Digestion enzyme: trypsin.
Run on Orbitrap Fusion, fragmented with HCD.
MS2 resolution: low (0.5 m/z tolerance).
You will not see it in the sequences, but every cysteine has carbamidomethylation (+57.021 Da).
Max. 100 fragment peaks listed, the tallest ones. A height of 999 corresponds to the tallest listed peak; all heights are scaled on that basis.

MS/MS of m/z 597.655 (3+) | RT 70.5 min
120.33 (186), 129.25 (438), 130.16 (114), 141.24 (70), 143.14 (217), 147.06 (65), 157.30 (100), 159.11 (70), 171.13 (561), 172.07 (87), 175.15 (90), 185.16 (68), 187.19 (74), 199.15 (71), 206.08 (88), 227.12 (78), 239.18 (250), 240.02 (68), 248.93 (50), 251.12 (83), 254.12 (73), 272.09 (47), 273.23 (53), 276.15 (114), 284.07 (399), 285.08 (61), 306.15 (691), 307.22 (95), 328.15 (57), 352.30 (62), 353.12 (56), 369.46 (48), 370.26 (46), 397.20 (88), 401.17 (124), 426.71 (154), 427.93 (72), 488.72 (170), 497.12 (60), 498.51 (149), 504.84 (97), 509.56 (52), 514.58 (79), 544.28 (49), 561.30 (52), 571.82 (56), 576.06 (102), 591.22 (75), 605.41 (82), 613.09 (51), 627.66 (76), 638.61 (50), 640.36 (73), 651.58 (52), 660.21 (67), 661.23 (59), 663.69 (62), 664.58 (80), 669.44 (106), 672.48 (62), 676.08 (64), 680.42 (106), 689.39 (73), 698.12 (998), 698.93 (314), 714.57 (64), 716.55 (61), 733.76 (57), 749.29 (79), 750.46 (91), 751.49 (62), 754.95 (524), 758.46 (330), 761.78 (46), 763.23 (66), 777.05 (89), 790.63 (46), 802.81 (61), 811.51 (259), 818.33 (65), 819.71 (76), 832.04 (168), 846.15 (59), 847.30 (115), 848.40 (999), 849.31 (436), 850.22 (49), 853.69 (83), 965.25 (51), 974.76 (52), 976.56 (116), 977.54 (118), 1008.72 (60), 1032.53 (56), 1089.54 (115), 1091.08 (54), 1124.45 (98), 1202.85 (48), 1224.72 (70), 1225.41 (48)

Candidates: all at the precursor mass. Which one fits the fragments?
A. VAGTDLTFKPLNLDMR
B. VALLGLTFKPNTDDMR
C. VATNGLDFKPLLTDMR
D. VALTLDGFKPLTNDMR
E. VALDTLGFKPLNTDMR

Answer: B (VALLGLTFKPNTDDMR).

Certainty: 0.99
Fragment assignments:
143.14: a2
171.13: b2
175.15: y1
284.07: b3
306.15: y2
397.20: b4
488.72: y8^2
669.44: y11^2
698.12: y12^2
848.40: y7
849.31: y7 M+1
976.56: y8
1224.72: y10